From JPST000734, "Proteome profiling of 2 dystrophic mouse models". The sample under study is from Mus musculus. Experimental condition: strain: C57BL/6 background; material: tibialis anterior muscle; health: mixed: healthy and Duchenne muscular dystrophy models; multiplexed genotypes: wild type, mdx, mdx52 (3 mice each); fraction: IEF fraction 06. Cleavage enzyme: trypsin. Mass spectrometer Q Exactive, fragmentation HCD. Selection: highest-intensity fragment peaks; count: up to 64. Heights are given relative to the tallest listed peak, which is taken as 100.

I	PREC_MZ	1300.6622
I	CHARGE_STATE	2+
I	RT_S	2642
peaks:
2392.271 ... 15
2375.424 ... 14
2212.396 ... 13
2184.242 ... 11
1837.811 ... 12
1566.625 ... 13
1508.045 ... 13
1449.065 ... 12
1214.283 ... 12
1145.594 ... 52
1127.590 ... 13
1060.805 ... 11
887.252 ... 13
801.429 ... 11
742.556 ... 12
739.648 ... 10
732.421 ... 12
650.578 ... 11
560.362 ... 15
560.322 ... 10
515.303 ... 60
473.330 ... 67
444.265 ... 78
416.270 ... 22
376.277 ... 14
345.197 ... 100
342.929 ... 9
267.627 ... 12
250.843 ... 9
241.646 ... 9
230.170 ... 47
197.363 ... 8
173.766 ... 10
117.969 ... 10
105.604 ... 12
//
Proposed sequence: (+229.16)-DVAPPM(+15.99)EEEIVPGNDTTSPK(+229.16)
Confidence in the match: 90%
Mods: a TMT 6/10/11-plex tag on the N-terminus, oxidation on M6 and a TMT 6/10/11-plex tag on K20; Precursor error: +0.2 ppm; Bond coverage: 7 of 19; From protein: Microtubule-associated protein 4 (Map4, P27546); Residues: 328-347
Assignments: 376.277 -> y1 +K(+229.16), 473.330 -> y2 +P, 560.362 -> y3 +S, 1145.594 -> y9, 345.197 -> b1 +(+229.16)-D, 444.265 -> b2 +V, 515.303 -> b3 +A, 1127.590 -> y9-H2O, 416.270 -> a2, 230.170 -> cleaved tag